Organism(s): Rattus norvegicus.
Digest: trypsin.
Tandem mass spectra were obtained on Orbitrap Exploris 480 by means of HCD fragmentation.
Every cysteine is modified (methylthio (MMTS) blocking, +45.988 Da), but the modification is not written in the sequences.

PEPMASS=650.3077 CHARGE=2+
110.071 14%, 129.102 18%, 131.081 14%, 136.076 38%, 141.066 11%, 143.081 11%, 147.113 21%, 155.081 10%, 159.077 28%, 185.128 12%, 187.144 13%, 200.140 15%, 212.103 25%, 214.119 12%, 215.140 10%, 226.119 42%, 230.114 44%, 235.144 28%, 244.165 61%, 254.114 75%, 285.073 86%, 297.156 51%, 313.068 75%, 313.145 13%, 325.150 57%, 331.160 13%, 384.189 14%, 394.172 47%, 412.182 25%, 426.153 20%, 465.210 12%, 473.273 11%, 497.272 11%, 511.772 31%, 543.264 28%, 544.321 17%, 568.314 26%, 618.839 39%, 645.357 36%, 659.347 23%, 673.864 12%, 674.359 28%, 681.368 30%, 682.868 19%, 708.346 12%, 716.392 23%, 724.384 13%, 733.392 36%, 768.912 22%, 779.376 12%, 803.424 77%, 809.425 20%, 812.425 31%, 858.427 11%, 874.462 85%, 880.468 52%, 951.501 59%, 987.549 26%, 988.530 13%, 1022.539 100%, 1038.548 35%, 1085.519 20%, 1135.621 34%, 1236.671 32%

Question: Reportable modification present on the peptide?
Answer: No modification to report.

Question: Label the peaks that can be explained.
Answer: 147.11 [y1 +K], 645.36 [y7], 716.39 [y8 +A], 803.42 [y9 +S], 874.46 [y10 +A], 987.55 [y11 +I], 313.07 [b2 +CY], 426.15 [b3 +I], 129.10 [y1-H2O], 200.14 [y2-H2O], 285.07 [a2], 212.10 [internal-ASA-H2O], 230.11 [internal-ASA], 136.08 [imm Y]

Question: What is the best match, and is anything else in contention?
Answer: CYIASAGADALAK
Reliability: 99%

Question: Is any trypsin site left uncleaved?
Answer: Zero missed sites.

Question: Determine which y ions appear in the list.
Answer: y1, y7, y8, y9, y10 and y11.